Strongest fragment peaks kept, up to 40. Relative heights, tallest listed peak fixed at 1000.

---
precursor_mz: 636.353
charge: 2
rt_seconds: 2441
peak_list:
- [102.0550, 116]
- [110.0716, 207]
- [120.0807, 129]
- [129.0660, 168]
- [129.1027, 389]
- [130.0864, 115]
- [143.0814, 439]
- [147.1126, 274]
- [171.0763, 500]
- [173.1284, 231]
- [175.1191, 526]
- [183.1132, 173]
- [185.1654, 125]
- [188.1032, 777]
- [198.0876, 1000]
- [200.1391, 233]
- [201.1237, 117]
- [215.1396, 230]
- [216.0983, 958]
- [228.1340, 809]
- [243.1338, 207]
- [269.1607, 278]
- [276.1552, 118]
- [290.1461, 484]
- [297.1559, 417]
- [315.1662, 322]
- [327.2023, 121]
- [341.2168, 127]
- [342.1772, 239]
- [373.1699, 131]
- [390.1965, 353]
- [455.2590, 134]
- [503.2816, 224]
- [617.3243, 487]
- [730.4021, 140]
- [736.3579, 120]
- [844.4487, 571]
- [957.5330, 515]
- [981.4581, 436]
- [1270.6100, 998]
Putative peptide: NTVININLNEK [0.99]
Modified residues: none; Formula: C54H94N16O19; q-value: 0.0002; Observed mass: 1270.691 Da; Residues the ladder does not order: N1-T2
Explained peaks:
102.06 → imm(E)
129.10 → y1-18
130.09 → y1-17
147.11 → y1
173.13 → int(TV-28)
183.11 → int(TV-18)
188.10 → a2
198.09 → b2-18
200.14 → int(IN-28)
201.12 → int(TV)
216.10 → b2
228.13 → int(IN)
276.16 → y2
297.16 → b3-18
315.17 → b3
327.20 → int(VIN)
341.22 → int(INI)
342.18 → int(NIN)
373.17 → y3-17
390.20 → y3
455.26 → int(ININ)
503.28 → y4
617.32 → y5
730.40 → y6
844.45 → y7
957.53 → y8

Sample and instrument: Sample conditions: organism: Treponema pedis; material: cell pellet. Enzyme: trypsin. Mass spectrometer used: Q Exactive.